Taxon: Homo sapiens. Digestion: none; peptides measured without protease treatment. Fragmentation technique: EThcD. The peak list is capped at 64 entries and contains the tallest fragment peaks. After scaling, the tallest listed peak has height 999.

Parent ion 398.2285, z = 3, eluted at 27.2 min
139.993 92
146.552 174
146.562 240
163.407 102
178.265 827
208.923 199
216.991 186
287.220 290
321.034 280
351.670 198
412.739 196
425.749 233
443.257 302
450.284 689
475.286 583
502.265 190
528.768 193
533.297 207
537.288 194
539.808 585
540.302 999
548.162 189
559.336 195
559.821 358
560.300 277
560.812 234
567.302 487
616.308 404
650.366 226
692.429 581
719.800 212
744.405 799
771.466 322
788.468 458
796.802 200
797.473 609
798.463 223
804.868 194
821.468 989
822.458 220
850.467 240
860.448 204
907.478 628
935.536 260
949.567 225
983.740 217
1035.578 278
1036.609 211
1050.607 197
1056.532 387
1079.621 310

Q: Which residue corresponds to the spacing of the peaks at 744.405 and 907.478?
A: A residue mass of 163.063, that of tyrosine (Y), matches the observed gap of 163.073.

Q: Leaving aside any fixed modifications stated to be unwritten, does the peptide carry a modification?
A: Modifications to report: none.

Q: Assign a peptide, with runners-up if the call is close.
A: LRYKNEKEL
Reliability: confident

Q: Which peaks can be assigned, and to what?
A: 287.220 c2, 450.284 c3, 475.286 c7++, 502.265 z4, 539.808 c8++, 540.302 y8++, 616.308 z5, 692.429 c5, 744.405 z6, 821.468 c6, 907.478 z7, 949.567 c7

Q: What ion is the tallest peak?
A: Ion y8++ is the peak at m/z 540.302: the last 8 residues (RYKNEKEL), charge 2+.

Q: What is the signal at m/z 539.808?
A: m/z: 539.808 | Ion: c8++ | Description: the first 8 residues (LRYKNEKE), charge 2+

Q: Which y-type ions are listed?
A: y8.